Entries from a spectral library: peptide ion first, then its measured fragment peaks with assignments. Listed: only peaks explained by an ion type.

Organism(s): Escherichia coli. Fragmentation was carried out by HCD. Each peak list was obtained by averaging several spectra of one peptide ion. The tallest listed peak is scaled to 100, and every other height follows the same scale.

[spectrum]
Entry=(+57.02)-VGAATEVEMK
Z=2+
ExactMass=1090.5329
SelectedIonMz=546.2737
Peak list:
102.055=2 "immonium E"
104.053=1 "immonium M"
129.102=100 "a1"
130.086=4 "y1-NH3"
147.113=8 "y1"
155.081=1 "internal-AT-H2O"
173.092=4 "internal-AT"
186.124=8 "a2"
201.123=2 "internal-EV-CO"
214.118=25 "b2"
229.118=2 "internal-EV"
231.097=2 "internal-TE"
260.143=1 "y2-H2O"
278.153=9 "y2"
284.124=1 "internal-ATE-H2O"
285.155=9 "b3"
302.134=1 "internal-ATE"
330.165=1 "internal-TEV"
356.192=2 "b4"
373.169=1 "internal-AATE"
389.185=6 "y3-H2O"
407.196=6 "y3"
459.210=2 "internal-TEVE"
506.265=8 "y4"
568.270=1 "b6-H2O"
586.286=1 "b6"
635.307=4 "y5"
736.355=11 "y6"
807.390=13 "y7"
878.427=14 "y8"
917.438=2 "y9-H2O"
935.449=29 "y9"
Conf.: 0.99

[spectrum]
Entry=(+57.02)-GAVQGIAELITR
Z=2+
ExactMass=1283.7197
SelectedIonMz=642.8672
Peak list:
101.072=20 "immonium Q"
102.056=6 "immonium E"
143.119=14 "internal-AV-CO"
157.135=5 "internal-IA-CO"
158.094=57 "a2"
159.094=10 "a2 M+1"
171.114=4 "internal-AV"
175.121=23 "y1"
185.130=3 "internal-IA"
186.089=100 "b2"
197.130=5 "internal-IT-H2O"
215.141=5 "internal-IT"
257.163=4 "a3"
276.169=7 "y2"
285.158=21 "b3"
299.174=5 "internal-AVQ"
389.254=5 "y3"
470.241=7 "b5"
502.337=9 "y4"
631.379=8 "y5"
702.419=28 "y6"
815.503=8 "y7"
872.528=51 "y8"
983.558=10 "y9-NH3"
984.574=6 "y9-NH3 M+1"
1000.589=33 "y9"
1099.653=15 "y10"
Conf.: 0.99